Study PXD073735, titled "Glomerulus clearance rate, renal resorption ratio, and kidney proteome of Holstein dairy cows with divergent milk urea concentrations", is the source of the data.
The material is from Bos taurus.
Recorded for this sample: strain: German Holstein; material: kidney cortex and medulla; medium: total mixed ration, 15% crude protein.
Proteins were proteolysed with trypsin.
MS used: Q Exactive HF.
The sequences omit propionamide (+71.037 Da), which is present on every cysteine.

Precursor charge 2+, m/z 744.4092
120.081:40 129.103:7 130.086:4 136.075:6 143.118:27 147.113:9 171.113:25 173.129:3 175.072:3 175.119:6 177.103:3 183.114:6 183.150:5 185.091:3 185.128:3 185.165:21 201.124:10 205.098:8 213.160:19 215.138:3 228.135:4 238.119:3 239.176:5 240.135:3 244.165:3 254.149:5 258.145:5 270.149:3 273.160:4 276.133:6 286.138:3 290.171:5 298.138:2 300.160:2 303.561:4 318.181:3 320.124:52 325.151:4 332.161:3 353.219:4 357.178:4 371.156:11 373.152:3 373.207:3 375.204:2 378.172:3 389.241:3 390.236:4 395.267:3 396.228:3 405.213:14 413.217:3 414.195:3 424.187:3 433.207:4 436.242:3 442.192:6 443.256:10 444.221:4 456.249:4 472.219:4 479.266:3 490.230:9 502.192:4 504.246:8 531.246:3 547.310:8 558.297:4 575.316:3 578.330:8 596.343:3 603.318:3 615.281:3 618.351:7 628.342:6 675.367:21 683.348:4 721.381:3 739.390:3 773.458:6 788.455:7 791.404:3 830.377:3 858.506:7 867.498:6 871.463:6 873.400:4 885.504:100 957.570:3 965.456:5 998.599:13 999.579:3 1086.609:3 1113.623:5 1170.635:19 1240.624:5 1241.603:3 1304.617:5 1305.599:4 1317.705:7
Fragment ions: 147.113 [y1], 290.171 [y2], 389.241 [y3], 547.310 [y5], 618.351 [y6], 675.367 [y7], 788.455 [y8], 885.504 [y9], 443.256 [y9++], 998.599 [y10], 1113.623 [y11], 1170.635 [y12], 1317.705 [y13], 171.113 [b2], 318.181 [b3], 375.204 [b4], 490.230 [b5], 603.318 [b6], 129.103 [y1-H2O], 130.086 [y1-NH3], 867.498 [y9-H2O], 472.219 [b5-H2O], 143.118 [a2], 575.316 [a6], 173.129 [internal TV-CO], 177.103 [internal FG-CO], 183.114 [internal TV-H2O], 201.124 [internal TV], 205.098 [internal FG], 240.135 [internal GTV-H2O], 258.145 [internal GTV], 286.138 [internal GDL], 320.124 [internal FGD], 396.228 [internal PLGAG], 433.207 [internal FGDL], 120.081 [imm F]
Candidates: {"AVFGDLPLGAGTVE[Methyl]K": 0.90}
Modifications: methylation on E14; Formula: C68H110N16O21; Theoretical neutral mass: 1486.8031 Da; Error: +0.5 ppm; Share of listed intensity explained: 60%; Protein: Galactose mutarotase (GALM, Q5EA79); Species: Bos taurus; Precursor neutral mass: 1486.804 Da; Residues the ladder does not order: A1-V2, G11-T12